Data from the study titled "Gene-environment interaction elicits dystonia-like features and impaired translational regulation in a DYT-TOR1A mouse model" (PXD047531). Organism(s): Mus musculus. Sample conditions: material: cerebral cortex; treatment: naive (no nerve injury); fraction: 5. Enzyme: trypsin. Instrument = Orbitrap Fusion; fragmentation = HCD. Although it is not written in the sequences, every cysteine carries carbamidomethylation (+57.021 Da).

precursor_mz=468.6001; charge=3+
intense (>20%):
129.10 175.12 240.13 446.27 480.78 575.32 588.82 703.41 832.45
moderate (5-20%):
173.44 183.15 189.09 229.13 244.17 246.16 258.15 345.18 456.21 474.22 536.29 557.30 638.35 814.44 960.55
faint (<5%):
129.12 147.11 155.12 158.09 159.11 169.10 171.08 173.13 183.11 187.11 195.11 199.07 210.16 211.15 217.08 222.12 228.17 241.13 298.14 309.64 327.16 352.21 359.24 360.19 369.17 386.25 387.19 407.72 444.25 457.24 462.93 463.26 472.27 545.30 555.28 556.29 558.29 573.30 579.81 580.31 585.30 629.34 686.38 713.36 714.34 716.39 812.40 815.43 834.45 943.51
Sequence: KVSEKEKESIAR - 99%
Formula: C59H106N18O21
Bond coverage: 11 of 11
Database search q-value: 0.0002
Protein: Syntaxin-12 (Stx12, Q9ER00)
Protein positions: 123-134
Measured neutral mass: 1402.778 Da
Interpreted peaks:
y1: 175.12
y2: 246.16
y3: 359.24
y4: 446.27
y5: 575.32
y6: 703.41
y6^2+: 352.21
y7: 832.45
y8: 960.55
y8^2+: 480.78
y9^2+: 545.30
y10^2+: 588.82
y11^2+: 638.35
b2: 228.17
b4: 444.25
y1-NH3: 158.09
y2-NH3: 229.13
y5-H2O: 557.30
y5-NH3: 558.29
y6-NH3: 686.38
y7-H2O: 814.44
y7-NH3: 815.43
y7-H2O^2+: 407.72
y8-NH3^2+: 472.27
y9-H2O^2+: 536.29
y10-H2O^2+: 579.81
y11-H2O^2+: 629.34
b2-H2O: 210.16
b2-NH3: 211.15
parent-NH3^3+: 462.93
int(VS-CO): 159.11
int(VS-H2O): 169.10
int(VS): 187.11
int(EK-H2O): 240.13
int(EK): 258.15
int(SEK): 345.18
int(EKE): 387.19
int(SEKE): 474.22
y10-H2O^2+ isotope: 580.31